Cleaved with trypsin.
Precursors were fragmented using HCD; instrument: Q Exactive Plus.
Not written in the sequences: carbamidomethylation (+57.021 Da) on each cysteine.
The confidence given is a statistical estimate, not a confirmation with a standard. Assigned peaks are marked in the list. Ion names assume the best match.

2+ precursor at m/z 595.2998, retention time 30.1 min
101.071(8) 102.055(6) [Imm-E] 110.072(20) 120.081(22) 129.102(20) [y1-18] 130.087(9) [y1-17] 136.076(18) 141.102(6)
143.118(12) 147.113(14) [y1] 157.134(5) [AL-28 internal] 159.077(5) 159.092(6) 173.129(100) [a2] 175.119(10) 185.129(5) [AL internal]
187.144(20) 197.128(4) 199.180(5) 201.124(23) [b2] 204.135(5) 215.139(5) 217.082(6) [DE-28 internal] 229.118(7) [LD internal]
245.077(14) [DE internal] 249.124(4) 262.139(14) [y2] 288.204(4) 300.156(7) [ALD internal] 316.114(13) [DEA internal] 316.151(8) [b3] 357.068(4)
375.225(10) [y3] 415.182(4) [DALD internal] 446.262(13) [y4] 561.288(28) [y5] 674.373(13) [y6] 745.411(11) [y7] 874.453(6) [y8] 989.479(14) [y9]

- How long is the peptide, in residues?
  11 residues long.

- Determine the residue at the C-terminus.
  That is lysine (K).

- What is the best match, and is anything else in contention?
  SLDEALDALDK
P(correct): 0.99
Also possible: none in contention

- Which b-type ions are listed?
  b2 and b3.

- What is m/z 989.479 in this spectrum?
  The ion observed at m/z 989.479 is y9. It represents the last 9 residues (DEALDALDK), charge 1+.

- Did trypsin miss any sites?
  Zero missed sites.